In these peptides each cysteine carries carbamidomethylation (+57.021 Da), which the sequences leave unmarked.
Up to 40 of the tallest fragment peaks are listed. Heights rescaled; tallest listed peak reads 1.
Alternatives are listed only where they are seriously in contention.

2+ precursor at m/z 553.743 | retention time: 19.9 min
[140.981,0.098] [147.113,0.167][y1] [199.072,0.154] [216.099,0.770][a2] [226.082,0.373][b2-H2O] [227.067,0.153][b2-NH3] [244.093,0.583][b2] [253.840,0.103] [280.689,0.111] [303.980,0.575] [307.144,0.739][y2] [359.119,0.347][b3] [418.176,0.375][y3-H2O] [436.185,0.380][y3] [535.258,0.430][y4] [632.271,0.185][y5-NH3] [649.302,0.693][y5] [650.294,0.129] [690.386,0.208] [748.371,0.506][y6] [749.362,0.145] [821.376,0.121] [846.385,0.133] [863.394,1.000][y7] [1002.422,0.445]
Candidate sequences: {"NEDVNVECK": "99%"}
Mods: only the fixed ones | Chemical formula: C43H71N13O19S | Calculated monoisotopic mass: 1105.4710 Da | Cleavages seen: 7 of 8 | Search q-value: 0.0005 | Species: Danio rerio

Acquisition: The sample was sourced from Danio rerio. Conditions of this sample: material: photoreceptor outer segments (retina); genotype: wild type sibling; time: adult, 5 months; extract: sucrose gradient enriched outer segments. Cleaved with trypsin. Fragmentation: HCD; instrument: Q Exactive HF.